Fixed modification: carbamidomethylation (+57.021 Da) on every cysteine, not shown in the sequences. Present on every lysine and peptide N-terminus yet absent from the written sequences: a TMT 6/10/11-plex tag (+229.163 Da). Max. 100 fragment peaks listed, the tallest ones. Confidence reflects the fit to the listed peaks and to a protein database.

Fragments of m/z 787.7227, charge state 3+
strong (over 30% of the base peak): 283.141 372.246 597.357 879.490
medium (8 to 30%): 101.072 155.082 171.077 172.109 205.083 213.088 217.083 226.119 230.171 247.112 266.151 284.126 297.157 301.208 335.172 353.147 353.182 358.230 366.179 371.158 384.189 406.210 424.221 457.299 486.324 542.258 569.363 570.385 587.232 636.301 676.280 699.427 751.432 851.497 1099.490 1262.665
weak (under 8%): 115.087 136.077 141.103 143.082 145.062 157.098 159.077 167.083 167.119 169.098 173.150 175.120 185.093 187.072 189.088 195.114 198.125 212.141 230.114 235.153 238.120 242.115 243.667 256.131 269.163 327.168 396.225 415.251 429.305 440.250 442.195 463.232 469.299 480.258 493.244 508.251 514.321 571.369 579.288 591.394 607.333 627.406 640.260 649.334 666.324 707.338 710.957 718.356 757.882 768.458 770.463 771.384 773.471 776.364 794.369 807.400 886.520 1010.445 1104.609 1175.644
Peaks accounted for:
* 205.083 = y(2) +DA
* 676.280 = y(7)
* 1099.490 = y(12)
* 301.208 = b(1) +A
* 372.246 = b(2) +A
* 469.299 = b(3) +P
* 597.357 = b(4) +Q
* 751.432 = b(6) +PG
* 879.490 = b(7) +Q
* 1104.609 = b(10) +PGA
* 1175.644 = b(11) +A
* 1262.665 = b(12) +S
* 187.072 = y(2)-H2O
* 569.363 = a(4)
* 851.497 = a(7)
* 226.119 = int. PGA
* 230.114 = int. AAS
* 238.120 = int. ASP-H2O
* 256.131 = int. ASP
* 266.151 = int. PPA
* 283.141 = int. QPG
* 284.126 = int. APD
* 297.157 = int. APQ
* 327.168 = int. AASP
* 353.182 = int. ASPP
* 371.158 = int. SAPD
* 384.189 = int. PGAAS
* 424.221 = int. PPASA
* 508.251 = int. PQPGQ
* 587.232 = int. PDASTD
* 101.072 = immonium Q
* 230.171 = tag ion
What it could be:
1. AAPQPGQPGAASPPASAPDASTDA [0.90]
Mods: only the fixed ones
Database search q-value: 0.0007
Peptide ends: one end was not made by the enzyme
Order not fixed by the main ion series: P5-G6, P8-A10, P13-A17, P18-T22, D23-A24

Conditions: The sample under study is from Cupriavidus necator H16. Experimental condition: strain: H16; material: cells. Enzyme used for proteolysis: trypsin. MS instrument: Q Exactive. Charge deconvolution was applied to those fragments whose charge was readable.